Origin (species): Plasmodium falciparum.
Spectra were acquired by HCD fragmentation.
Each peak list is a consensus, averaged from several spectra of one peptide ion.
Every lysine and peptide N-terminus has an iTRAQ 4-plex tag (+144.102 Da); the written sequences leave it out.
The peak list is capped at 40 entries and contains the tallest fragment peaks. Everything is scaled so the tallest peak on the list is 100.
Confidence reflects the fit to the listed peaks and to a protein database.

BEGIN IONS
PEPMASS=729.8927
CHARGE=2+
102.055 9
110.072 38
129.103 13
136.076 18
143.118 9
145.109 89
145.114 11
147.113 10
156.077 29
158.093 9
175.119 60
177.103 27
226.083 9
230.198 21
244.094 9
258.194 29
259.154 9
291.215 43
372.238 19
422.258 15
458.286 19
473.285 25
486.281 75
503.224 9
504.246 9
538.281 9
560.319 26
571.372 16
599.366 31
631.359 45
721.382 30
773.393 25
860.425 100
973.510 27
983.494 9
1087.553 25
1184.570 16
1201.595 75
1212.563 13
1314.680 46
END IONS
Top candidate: INNISGNENALR
Certainty: firm
Bond coverage: 7 of 11; Order not fixed by the main ion series: G6-E8, N9-L11
Ions assigned:
175.119  y1
473.285  y4
773.393  y7
860.425  y8
973.510  y9
1087.553  y10
1201.595  y11
258.194  b1
372.238  b2
486.281  b3
599.366  b4
158.093  y1-17
1184.570  y11-17
230.198  a1
458.286  a3
571.372  a4
721.382  prec-17^2
226.083  internal NE-18
244.094  internal NE
102.055  imm(E)
145.109  intact tag